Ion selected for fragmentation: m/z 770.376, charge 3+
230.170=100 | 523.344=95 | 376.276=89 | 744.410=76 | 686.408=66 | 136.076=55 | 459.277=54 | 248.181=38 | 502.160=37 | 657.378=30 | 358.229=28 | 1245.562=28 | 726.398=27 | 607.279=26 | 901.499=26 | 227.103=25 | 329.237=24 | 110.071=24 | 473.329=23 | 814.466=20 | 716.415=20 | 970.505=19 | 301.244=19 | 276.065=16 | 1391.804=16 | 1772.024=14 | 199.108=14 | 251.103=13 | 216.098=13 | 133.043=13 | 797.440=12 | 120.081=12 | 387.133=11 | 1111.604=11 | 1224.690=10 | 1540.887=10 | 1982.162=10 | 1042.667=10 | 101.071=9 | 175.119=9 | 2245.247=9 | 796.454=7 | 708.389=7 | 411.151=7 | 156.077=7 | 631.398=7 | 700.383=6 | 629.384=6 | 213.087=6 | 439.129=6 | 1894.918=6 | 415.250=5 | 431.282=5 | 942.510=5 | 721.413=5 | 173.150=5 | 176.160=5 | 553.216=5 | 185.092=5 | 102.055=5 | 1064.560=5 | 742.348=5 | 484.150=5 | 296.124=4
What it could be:
1) (+229.16)-QTPTSPEC(+57.02)DYSQYFK(+229.16) [99%]
Chemical formula: C97[13C]8H155N21[15N]2O33S
Calculated mass: 2308.1087 Da
Cleavages seen: 11 of 14
Protein match: Keratin, type I cytoskeletal 15 (KRT15, P19012)
Position in protein: 144-158
Species: Homo sapiens
Measured neutral mass: 2308.106 Da
Order taken from the database: P3-T4, P6-E7, C8-D9
What each peak is:
230.170=100 [tag ion] | 523.344=95 [y2] | 376.276=89 [y1] | 744.410=76 [b5] | 686.408=66 [y3] | 136.076=55 [immonium Y] | 459.277=54 [b2] | 248.181=38 [unassigned] | 502.160=37 [int. PEC(+57.02)D] | 657.378=30 [b4] | 358.229=28 [b1] | 1245.562=28 [b9] | 726.398=27 [b5-H2O] | 607.279=26 [unassigned] | 901.499=26 [y5] | 227.103=25 [int. PE] | 329.237=24 [unassigned] | 110.071=24 [unassigned] | 473.329=23 [unassigned] | 814.466=20 [y4] | 716.415=20 [a5] | 970.505=19 [b7] | 301.244=19 [unassigned] | 276.065=16 [int. C(+57.02)D] | 1391.804=16 [unassigned] | 1772.024=14 [unassigned] | 199.108=14 [int. TP] | 251.103=13 [int. YS] | 216.098=13 [int. SQ] | 133.043=13 [immonium C(cam)] | 797.440=12 [y4-NH3] | 120.081=12 [immonium F] | 387.133=11 [int. PEC(+57.02)] | 1111.604=11 [unassigned] | 1224.690=10 [unassigned] | 1540.887=10 [unassigned] | 1982.162=10 [unassigned] | 1042.667=10 [unassigned] | 101.071=9 [immonium Q] | 175.119=9 [unassigned] | 2245.247=9 [unassigned] | 796.454=7 [y4-H2O] | 708.389=7 [unassigned] | 411.151=7 [unassigned] | 156.077=7 [unassigned] | 631.398=7 [unassigned] | 700.383=6 [unassigned] | 629.384=6 [a4] | 213.087=6 [unassigned] | 439.129=6 [int. C(+57.02)DY] | 1894.918=6 [unassigned] | 415.250=5 [unassigned] | 431.282=5 [a2] | 942.510=5 [a7] | 721.413=5 [unassigned] | 173.150=5 [unassigned] | 176.160=5 [unassigned] | 553.216=5 [unassigned] | 185.092=5 [int. SP] | 102.055=5 [immonium E] | 1064.560=5 [y6] | 742.348=5 [unassigned] | 484.150=5 [unassigned] | 296.124=4 [unassigned]

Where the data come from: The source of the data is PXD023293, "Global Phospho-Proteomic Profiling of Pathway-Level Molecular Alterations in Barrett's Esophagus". The sample under study is from Homo sapiens. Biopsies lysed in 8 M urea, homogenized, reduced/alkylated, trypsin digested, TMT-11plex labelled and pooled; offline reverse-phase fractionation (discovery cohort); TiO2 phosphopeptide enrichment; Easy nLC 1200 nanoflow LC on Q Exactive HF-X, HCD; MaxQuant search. Sample details: material: esophageal biopsy; multiplexed: Barrett's esophagus, paired adjacent normal and non-Barrett's control biopsies. Protease for the digest: trypsin. Instrument of acquisition: Q Exactive HF-X. The peak lists were processed by MaxQuant, which moves fragments of known charge to their 1+ m/z.